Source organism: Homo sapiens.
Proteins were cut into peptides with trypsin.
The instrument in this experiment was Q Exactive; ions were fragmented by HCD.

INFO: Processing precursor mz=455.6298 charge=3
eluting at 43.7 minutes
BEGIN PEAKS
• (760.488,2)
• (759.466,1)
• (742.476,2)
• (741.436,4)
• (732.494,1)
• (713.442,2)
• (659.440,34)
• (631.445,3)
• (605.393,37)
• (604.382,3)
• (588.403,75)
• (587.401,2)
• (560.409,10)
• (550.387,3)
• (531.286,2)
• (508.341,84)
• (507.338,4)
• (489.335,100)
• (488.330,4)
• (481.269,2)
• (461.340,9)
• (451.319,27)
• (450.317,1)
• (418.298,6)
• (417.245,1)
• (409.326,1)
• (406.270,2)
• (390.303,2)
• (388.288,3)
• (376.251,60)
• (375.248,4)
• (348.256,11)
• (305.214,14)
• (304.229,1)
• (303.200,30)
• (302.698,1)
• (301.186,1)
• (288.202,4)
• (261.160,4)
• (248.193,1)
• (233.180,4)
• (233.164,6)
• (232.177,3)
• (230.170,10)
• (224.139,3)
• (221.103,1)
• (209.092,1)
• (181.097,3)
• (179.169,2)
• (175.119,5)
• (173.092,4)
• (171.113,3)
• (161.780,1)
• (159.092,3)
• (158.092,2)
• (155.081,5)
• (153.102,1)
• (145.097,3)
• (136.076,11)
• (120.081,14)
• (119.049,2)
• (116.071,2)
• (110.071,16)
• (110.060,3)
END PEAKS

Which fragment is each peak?
451.319 is y1+ +K(+304.21), 508.341 is y2+ +G, 605.393 is y3+ +P, 303.200 is y3++, 376.251 is b1+ +(+304.21)-A, 489.335 is b2+ +L, 588.403 is b3+ +V, 659.440 is b4+ +A, 760.488 is b5+ +T, 759.466 is y5-H2O+, 742.476 is b5-H2O+, 348.256 is a1+, 461.340 is a2+, 560.409 is a3+, 631.445 is a4+, 732.494 is a5+, 145.097 is internal AT-CO, 155.081 is internal PG, 171.113 is internal VA, 173.092 is internal AT, 305.214 is cleaved tag

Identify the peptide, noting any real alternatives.
(+304.21)-ALVATPGK(+304.21) (prob. 0.99)

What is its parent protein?
Nucleolin (NCL, P19338), residues 117 to 124.

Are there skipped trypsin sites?
None present.

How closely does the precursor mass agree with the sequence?
The calculated m/z comes out at 455.6301, for an error of -0.6 ppm.